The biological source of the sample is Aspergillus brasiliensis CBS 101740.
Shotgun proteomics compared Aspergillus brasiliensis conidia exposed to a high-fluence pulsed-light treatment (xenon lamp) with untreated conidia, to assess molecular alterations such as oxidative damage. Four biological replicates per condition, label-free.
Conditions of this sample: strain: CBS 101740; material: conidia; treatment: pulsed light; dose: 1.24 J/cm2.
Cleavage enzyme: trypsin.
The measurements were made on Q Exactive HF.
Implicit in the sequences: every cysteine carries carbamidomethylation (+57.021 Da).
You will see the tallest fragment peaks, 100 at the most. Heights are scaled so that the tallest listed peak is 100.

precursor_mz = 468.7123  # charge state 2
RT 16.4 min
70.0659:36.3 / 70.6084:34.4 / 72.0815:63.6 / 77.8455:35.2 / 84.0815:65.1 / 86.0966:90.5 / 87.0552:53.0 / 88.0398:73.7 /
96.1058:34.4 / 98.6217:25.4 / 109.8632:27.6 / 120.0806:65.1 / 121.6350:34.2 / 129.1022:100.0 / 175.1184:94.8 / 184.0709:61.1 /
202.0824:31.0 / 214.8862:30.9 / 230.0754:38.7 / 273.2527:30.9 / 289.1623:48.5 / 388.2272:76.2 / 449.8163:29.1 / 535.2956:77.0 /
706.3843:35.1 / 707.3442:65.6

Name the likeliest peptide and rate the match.
NDGDFVNR
Posterior probability: 99%

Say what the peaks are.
[(72.0815, "V immonium"), (87.0552, "a1"), (88.0398, "D immonium"), (120.0806, "F immonium"), (175.1184, "y1"), (202.0824, "a2"), (230.0754, "b2"), (289.1623, "y2"), (388.2272, "y3"), (535.2956, "y4"), (707.3442, "y6")]